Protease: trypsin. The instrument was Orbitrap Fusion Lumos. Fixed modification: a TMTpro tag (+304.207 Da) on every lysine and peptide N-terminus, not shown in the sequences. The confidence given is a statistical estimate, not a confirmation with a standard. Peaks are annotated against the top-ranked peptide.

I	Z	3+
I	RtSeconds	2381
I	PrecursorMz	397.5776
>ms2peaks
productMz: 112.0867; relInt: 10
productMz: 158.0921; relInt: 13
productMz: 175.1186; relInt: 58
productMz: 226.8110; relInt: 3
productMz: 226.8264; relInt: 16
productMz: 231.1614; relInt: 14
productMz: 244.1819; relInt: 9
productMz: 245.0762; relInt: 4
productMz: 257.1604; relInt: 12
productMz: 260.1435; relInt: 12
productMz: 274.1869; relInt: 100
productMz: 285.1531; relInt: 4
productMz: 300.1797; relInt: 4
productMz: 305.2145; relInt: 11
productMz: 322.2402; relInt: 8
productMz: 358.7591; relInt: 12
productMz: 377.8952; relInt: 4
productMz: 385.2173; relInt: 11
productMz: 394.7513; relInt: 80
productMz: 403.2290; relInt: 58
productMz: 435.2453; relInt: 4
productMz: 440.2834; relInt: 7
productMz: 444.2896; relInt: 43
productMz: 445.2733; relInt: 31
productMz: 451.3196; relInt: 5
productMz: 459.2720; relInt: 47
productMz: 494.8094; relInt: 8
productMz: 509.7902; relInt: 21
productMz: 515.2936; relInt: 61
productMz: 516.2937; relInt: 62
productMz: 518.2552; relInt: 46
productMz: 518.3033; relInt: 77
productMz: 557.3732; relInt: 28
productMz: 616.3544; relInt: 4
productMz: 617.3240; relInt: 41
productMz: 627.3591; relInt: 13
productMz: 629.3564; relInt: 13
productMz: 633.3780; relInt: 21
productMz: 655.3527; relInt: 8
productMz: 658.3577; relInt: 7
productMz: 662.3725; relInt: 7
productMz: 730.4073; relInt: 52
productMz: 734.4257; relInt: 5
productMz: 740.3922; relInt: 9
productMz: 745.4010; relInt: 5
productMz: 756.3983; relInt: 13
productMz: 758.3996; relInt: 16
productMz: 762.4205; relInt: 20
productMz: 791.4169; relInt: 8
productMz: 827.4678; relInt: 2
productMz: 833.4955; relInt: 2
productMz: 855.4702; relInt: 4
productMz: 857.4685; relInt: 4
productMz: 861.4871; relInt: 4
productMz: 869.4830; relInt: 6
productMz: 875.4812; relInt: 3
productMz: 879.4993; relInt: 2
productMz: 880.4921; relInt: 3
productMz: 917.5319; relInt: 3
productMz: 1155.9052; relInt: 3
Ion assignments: y2 274.1869, b4^2+ 394.7513, y1 175.1186, y3 403.2290, y6 730.4073, b5^2+ 459.2720, y4 518.2552, y5 617.3240, b2-NH3 557.3732, b1^2+ 231.1614, y1-NH3 158.0921, y2-NH3 257.1604, whole tag 305.2145, y3-H2O 385.2173, R-NH3 immonium 112.0867, int. DE 245.0762, b5 917.5319
Top candidate: RIVDEVR (secure)
Modifications: only the fixed ones; Chemical formula: C45[13C]7H92N14[15N]2O15; Calculated monoisotopic mass: 1189.7104 Da; Precursor mass error: +0.5 ppm; Intensity explained: 51%; Cleavages seen: 6 of 6; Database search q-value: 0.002; Precursor neutral mass: 1189.711 Da; Order not shown by the fragments: none